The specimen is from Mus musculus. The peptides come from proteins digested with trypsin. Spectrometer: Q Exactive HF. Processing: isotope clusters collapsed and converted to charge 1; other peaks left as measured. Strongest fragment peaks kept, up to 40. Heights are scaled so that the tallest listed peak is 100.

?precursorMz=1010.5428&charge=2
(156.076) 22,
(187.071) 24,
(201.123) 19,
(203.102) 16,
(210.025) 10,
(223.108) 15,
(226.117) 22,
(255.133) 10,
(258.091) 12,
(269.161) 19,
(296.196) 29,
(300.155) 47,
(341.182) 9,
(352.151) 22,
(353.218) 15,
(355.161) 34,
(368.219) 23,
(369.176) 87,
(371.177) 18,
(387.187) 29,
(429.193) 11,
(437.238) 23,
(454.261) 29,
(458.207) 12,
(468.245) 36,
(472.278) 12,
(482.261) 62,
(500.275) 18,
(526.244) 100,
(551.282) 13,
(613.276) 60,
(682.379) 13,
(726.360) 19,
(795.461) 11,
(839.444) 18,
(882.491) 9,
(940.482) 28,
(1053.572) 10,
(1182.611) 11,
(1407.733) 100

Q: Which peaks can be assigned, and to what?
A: y1 +H at 156.076 | y2 +L at 269.161 | y3 +C(cam) at 429.193 | y4 +P at 526.244 | y5 +S at 613.276 | y6 +L at 726.360 | y7 +L at 839.444 | y8 +T at 940.482 | y9 +I at 1053.572 | y10 +E at 1182.611 | y12 +PQ at 1407.733 | b2 +GE at 187.071 | b3 +L at 300.155 | b4 +S at 387.187 | b5 +I at 500.275 | b4-H2O at 369.176 | b5-H2O at 482.261 | a5 at 472.278 | LS internal at 201.123 | PQ internal at 226.117 | PC(cam) internal at 258.091 | PQE internal at 355.161 | PC(cam)L internal at 371.177 | LSPC(cam) internal at 458.207 | IPQE internal at 468.245 | PQEITL internal at 682.379

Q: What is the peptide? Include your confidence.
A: {"GELSIIPQEITLLSPC(cam)LH": "99%"}

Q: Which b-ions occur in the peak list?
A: b2, b3, b4 and b5.

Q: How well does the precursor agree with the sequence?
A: The error is 0.0 ppm, given a calculated m/z of 1010.5428.

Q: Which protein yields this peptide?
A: Lysine--tRNA ligase (Kars1, Q99MN1), residues 192 to 209.